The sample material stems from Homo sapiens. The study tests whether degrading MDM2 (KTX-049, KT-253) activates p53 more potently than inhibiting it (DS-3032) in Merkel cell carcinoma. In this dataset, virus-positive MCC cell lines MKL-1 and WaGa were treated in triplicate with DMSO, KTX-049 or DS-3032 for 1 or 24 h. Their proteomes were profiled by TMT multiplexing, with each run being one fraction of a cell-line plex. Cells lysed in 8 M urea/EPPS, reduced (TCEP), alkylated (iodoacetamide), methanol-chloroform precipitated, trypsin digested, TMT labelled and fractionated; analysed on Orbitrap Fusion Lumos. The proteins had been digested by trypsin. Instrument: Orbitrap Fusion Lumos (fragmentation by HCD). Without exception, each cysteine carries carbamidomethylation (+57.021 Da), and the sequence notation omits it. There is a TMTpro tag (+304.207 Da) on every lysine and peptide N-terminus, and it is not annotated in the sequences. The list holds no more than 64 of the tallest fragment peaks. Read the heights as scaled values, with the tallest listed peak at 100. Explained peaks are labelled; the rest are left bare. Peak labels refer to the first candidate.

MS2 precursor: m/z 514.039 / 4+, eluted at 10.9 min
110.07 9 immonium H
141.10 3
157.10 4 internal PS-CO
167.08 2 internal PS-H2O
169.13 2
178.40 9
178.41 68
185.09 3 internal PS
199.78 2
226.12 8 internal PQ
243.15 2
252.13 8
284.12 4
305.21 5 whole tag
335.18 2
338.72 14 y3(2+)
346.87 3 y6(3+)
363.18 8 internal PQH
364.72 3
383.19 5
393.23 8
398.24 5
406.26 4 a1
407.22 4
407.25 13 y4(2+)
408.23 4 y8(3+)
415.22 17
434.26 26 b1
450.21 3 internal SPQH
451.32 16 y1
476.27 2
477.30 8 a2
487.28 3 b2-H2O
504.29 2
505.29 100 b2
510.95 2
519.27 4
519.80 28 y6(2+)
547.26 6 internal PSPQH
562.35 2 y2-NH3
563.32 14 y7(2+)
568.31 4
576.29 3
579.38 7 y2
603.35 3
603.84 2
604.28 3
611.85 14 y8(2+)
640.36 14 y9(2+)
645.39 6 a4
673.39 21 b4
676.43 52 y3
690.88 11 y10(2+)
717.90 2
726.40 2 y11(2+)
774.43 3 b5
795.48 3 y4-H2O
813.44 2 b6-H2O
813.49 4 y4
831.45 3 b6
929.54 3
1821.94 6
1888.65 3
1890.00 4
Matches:
- EAPATGPSPQHPQK, probability 99%
Modified residues: only the fixed ones
Calculated mass: 2052.1249 Da
Intensity explained: 69%
Backbone bonds with an ion: 12 of 13
Source protein: Sharpin (SHARPIN, Q9H0F6)
Measured neutral mass: 2052.127 Da
Order taken from the database: P9-Q10